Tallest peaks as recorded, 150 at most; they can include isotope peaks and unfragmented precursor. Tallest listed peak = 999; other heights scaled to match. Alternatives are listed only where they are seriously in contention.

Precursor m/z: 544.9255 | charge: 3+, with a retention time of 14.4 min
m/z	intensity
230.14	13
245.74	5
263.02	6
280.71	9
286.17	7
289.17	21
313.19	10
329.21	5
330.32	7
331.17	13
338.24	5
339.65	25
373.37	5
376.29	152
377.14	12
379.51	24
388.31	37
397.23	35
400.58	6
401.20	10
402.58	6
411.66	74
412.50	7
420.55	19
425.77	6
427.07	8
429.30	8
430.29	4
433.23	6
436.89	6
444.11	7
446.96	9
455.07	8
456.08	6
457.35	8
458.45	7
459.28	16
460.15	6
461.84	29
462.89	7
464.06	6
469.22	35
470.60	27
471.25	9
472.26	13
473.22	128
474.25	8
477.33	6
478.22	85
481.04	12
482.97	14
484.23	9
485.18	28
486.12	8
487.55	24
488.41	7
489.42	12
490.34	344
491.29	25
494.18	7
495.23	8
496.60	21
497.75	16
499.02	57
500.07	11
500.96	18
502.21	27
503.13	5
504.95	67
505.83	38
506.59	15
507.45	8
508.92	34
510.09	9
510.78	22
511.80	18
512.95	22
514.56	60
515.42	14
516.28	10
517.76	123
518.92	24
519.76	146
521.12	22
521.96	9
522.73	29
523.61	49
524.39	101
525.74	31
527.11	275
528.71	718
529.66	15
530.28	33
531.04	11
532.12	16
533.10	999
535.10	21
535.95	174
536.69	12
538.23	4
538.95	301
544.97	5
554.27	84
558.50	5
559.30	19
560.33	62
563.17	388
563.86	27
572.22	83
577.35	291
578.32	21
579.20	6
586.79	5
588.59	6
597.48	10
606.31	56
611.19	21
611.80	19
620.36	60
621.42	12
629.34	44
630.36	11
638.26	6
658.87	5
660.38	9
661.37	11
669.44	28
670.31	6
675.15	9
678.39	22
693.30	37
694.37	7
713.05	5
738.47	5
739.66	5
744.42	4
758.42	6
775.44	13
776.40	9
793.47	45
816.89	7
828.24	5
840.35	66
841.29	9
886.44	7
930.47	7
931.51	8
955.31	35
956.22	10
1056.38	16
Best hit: [+229.1629]-M[+15.9949]NDSM[+15.9949]DTSNK[+229.1629]
P(correct): 99%
PTMs: a TMT 6/10/11-plex tag on the N-terminus, oxidation on M1, oxidation on M5 and a TMT 6/10/11-plex tag on K10; Elemental formula: C58[13C]8H111N15[15N]2O26S2; Theoretical neutral mass: 1631.7537 Da; Error: +0.6 ppm; Intensity explained: 40%; Bond coverage: 7 of 9; Protein match: Retinoblastoma-associated protein (RB1, P06400); Taxon: Homo sapiens; Precursor neutral mass: 1631.755 Da; Order not fixed by the main ion series: M1-D3
Ions assigned:
* 289.17 = y(3)^2
* 376.29 = y(1)
* 377.14 = y(1)+i
* 397.23 = y(5)^2
* 469.22 = b(6)-H2O^2
* 473.22 = b(2)-H2O
* 474.25 = b(2)-H2O+i
* 478.22 = b(6)^2
* 490.34 = y(2)
* 519.76 = b(7)-H2O^2
* 528.71 = b(7)^2
* 538.95 = p-H2O^3
* 560.33 = y(3)-NH3
* 572.22 = b(8)^2 or y(8)^2
* 577.35 = y(3)
* 606.31 = b(3)
* 678.39 = y(4)
* 693.30 = b(4)
* 694.37 = b(4)+i
* 793.47 = y(5)
* 840.35 = b(5)
* 841.29 = b(5)+i
* 955.31 = b(6)
* 956.22 = b(6)+i

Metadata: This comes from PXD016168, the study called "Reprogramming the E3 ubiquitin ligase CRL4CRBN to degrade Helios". Organism: Homo sapiens. Sample details: run type: fraction series; strain: Jurkat; material: cells; health: T-cell acute lymphoblastic leukemia cell line; time: 4 hours; tmt channels: vehicle (DMSO) x3, ALV1 1 µM, ALV2 1 µM; fraction: 3. The digestion used trypsin. Spectra were recorded on Orbitrap Fusion Lumos using CID fragmentation. Fragment m/z values are accurate only to about 0.5.